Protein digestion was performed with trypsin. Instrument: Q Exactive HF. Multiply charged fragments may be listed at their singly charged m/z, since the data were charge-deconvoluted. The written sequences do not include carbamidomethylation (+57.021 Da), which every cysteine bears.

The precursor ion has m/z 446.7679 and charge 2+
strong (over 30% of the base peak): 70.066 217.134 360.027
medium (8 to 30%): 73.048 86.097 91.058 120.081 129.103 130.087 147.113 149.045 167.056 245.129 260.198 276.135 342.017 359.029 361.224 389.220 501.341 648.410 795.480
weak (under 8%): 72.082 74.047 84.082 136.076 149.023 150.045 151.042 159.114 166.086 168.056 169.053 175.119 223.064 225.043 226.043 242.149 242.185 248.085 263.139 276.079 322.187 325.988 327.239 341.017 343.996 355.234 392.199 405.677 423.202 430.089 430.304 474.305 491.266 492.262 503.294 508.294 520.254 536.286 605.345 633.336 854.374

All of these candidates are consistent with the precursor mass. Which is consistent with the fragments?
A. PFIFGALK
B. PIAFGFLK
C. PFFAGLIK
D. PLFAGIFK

C, namely PFFAGLIK. Matched b and y ions per candidate: 6 for A, 4 for B, 10 for C and 2 for D.

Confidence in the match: 99%
Matched peaks:
147.113 y1
260.198 y2
430.304 y4
501.341 y5
648.410 y6
795.480 y7
245.129 b2
392.199 b3
520.254 b5
633.336 b6
129.103 y1-H2O
130.087 y1-NH3
242.185 y2-H2O
217.134 a2
492.262 a5
605.345 a6
242.149 internal AGL
276.135 internal FAG
355.234 internal AGLI
389.220 internal FAGL
423.202 internal FFAG
70.066 imm(P)
84.082 imm(K-NH3)
86.097 imm(L/I)
120.081 imm(F)